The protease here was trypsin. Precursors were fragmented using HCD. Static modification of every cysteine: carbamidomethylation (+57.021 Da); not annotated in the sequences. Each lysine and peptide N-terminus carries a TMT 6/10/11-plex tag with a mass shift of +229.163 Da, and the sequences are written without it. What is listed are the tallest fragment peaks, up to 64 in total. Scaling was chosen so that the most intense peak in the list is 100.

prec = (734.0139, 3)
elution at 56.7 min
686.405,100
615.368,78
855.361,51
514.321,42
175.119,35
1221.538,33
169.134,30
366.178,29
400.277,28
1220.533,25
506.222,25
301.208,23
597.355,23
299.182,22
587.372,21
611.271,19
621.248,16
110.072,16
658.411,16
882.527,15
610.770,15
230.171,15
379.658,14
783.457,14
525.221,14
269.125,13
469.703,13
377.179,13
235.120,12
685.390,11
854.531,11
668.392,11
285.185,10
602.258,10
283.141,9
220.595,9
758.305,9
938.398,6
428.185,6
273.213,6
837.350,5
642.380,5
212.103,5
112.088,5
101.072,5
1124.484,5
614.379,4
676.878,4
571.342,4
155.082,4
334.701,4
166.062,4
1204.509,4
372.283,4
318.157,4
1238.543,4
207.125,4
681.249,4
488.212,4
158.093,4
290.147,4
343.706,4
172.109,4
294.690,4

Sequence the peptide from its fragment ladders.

Since the precursor at m/z 734.0139 has charge 3+, its neutral mass is 2199.020 Da.

For the y series, read from the C-terminus and start from water plus a proton (19.018):
y1 175.119: +156.101 = R
y2 290.147: +115.028 = D
y3 377.179: +87.032 = S
y4 506.222: +129.043 = E
y5 621.248: +115.026 = D
y6 758.305: +137.057 = H
y7 855.361: +97.056 = P
Remainder from the last y ion to MH+: 1344.67 = unidentified residues

b series, N-terminal residue first, counted from a proton (1.007):
b1 301.208: +300.201 = A with the terminal +229.16
b2 400.277: +99.069 = V
b3 514.321: +114.044 = N
b4 615.368: +101.047 = T
b5 686.405: +71.037 = A
b6 783.457: +97.052 = P
b7 882.527: +99.070 = V

b 882.527 plus y 855.361 differs from the neutral mass plus two protons by 463.15 = unidentified residues

Result: AVNTAPV<463.15>PHDESDR, incomplete where a mass is shown.

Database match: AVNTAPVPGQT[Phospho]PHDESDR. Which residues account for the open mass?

The gap of 463.15 is PGQT[Phospho], calculated 463.147.
Its calculated mass is 2199.016 Da, and the precursor gives 2199.020.

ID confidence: 99%
Labelled peaks: 175.119 is y1; 290.147 is y2; 377.179 is y3; 506.222 is y4; 621.248 is y5; 758.305 is y6; 379.658 is y6^2; 855.361 is y7; 428.185 is y7^2; 301.208 is b1; 400.277 is b2; 514.321 is b3; 615.368 is b4; 686.405 is b5; 783.457 is b6; 882.527 is b7; 158.093 is y1-NH3; 488.212 is y4-H2O; 837.350 is y7-H2O; 938.398 is y8-H3PO4; 469.703 is y8-H3PO4^2; 1220.533 is y11-H3PO4; 610.770 is y11-H3PO4^2; 597.355 is b4-H2O; 668.392 is b5-H2O; 273.213 is a1; 372.283 is a2; 587.372 is a4; 658.411 is a5; 854.531 is a7; 155.082 is internal PG; 207.125 is internal PH-CO; 235.120 is internal PH; 283.141 is internal PGQ; 681.249 is internal PHDESD; 101.072 is immonium Q; 110.072 is immonium H; 112.088 is immonium R-NH3; 230.171 is whole tag; 611.271 is y11-H3PO4^2 13C; 1221.538 is y11-H3PO4 13C